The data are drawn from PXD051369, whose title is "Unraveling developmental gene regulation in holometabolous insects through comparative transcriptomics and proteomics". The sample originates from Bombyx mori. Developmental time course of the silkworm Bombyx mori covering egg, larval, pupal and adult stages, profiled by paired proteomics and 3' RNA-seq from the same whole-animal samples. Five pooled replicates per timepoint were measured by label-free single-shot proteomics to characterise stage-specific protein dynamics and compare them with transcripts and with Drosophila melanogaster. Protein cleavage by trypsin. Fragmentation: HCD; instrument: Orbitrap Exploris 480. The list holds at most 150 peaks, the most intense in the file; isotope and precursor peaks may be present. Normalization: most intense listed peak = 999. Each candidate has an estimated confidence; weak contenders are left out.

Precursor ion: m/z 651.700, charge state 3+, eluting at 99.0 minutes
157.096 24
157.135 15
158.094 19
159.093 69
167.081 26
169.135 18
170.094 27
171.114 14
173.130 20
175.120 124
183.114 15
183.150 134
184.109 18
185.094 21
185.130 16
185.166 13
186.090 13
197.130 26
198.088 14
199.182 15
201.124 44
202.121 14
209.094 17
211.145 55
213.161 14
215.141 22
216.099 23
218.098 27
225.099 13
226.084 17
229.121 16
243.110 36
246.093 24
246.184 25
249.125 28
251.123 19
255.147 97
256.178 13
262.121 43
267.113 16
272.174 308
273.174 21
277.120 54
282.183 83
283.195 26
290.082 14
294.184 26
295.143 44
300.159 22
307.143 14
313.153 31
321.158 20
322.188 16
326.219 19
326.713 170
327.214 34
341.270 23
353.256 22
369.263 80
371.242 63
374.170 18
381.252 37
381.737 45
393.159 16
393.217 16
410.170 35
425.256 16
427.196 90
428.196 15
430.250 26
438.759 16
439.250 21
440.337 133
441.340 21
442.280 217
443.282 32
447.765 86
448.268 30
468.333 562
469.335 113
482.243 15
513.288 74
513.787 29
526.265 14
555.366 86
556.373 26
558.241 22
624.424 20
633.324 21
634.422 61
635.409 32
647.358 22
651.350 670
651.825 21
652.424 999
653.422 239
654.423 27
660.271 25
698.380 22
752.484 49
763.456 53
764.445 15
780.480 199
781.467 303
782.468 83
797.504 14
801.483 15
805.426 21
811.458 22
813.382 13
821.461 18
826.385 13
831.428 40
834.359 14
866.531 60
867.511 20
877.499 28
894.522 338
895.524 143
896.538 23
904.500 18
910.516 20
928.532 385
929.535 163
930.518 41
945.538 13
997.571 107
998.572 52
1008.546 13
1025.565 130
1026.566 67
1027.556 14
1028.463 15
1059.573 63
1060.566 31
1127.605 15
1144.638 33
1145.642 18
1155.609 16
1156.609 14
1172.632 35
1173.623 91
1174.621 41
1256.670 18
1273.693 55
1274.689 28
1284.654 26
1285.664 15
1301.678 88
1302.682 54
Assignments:
| m/z | ion |
|---|---|
| 175.120 | y1+ |
| 272.174 | y2+ |
| 371.242 | y3+ |
| 442.280 | y4+ |
| 555.366 | y5+ |
| 781.467 | y7+ |
| 928.532 | y8+ |
| 1059.573 | y9+ |
| 1173.623 | y10+ |
| 256.178 | b2+ |
| 369.263 | b3+ |
| 468.333 | b4+ |
| 283.195 | b5++ |
| 326.713 | b6++ |
| 780.480 | b7+ |
| 894.522 | b8+ |
| 447.765 | b8++ |
| 1025.565 | b9+ |
| 513.288 | b9++ |
| 1172.632 | b10+ |
| 1301.678 | b11+ |
| 158.094 | y1-NH3+ |
| 255.147 | y2-NH3+ |
| 425.256 | y4-NH3+ |
| 910.516 | y8-H2O+ |
| 763.456 | b7-NH3+ |
| 381.737 | b7-H2O++ |
| 877.499 | b8-NH3+ |
| 438.759 | b8-H2O++ |
| 439.250 | b8-NH3++ |
| 1008.546 | b9-NH3+ |
| 1155.609 | b10-NH3+ |
| 1284.654 | b11-NH3+ |
| 341.270 | a3+ |
| 440.337 | a4+ |
| 752.484 | a7+ |
| 866.531 | a8+ |
| 997.571 | a9+ |
| 1144.638 | a10+ |
| 157.135 | internal IA-CO |
| 167.081 | internal PS-H2O |
| 169.135 | internal VP-CO |
| 171.114 | internal AV |
| 183.150 | internal PI-CO |
| 185.094 | internal PS |
| 185.130 | internal IA |
| 185.166 | internal VI-CO |
| 197.130 | internal VP |
| 198.088 | internal SQ-H2O |
| 211.145 | internal PI |
| 213.161 | internal VI |
| 216.099 | internal SQ |
| 218.098 | internal NM-CO |
| 243.110 | internal QN |
| 246.093 | internal NM |
| 249.125 | internal FE-CO |
| 277.120 | internal FE |
| 282.183 | internal PIA |
| 295.143 | internal PSQ-H2O |
| 313.153 | internal PSQ |
| 381.252 | internal PIAV |
| 393.159 | internal NMF |
| 427.196 | internal PSQN |
| 558.241 | internal PSQNM |
| 273.174 | y2+ isotope |
| 327.214 | b6++ isotope |
| 428.196 | internal PSQN isotope |
| 441.340 | a4+ isotope |
| 443.282 | y4+ isotope |
| 448.268 | b8++ isotope |
| 469.335 | b4+ isotope |
| 513.787 | b9++ isotope |
| 556.373 | y5+ isotope |
| 782.468 | y7+ isotope |
| 895.524 | b8+ isotope |
| 929.535 | y8+ isotope |
| 998.572 | a9+ isotope |
| 1026.566 | b9+ isotope |
| 1145.642 | a10+ isotope |
| 1156.609 | b10-NH3+ isotope |
| 1174.621 | y10+ isotope |
| 1285.664 | b11-NH3+ isotope |
| 1302.682 | b11+ isotope |
Putative peptide: RVIVPSQNMFEPIAVPR, very high
Modified residues: none | Chemical formula: C88H145N25O23S | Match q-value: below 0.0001 | Taxon: Bombyx mori | Observed mass: 1952.078 Da